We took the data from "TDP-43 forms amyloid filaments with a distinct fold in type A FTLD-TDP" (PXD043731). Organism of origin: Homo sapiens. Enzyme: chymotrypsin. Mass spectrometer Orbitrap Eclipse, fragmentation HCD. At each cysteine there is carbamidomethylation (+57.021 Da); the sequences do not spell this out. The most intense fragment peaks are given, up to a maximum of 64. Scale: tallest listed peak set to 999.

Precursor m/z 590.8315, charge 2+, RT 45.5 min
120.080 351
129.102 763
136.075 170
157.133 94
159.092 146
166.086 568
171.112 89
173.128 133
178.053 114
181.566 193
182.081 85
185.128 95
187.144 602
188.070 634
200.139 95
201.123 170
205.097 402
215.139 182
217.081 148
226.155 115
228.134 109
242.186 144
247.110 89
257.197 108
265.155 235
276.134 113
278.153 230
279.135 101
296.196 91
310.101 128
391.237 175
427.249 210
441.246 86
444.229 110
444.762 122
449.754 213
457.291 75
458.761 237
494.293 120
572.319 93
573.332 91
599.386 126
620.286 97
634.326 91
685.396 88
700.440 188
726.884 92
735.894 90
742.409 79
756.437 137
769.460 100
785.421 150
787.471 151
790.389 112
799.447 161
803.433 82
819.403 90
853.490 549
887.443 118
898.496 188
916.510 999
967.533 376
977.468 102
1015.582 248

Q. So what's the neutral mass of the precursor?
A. From (m/z − 1.00728) × 2 we get 1179.648 Da.

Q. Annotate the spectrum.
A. 916.510 (b_9) | 166.086 (y_1) | 120.080 (imm F) | 1015.582 (b_10) | 458.761 (b_9 2+) | 265.155 (y_2) | 449.754 (b_9-H2O 2+) | 700.440 (b_7) | 898.496 (b_9-H2O) | 787.471 (b_8) | 599.386 (b_6) | 257.197 (b_2) | 769.460 (b_8-H2O)

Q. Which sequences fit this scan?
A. KKAASITSEVF, probability 99%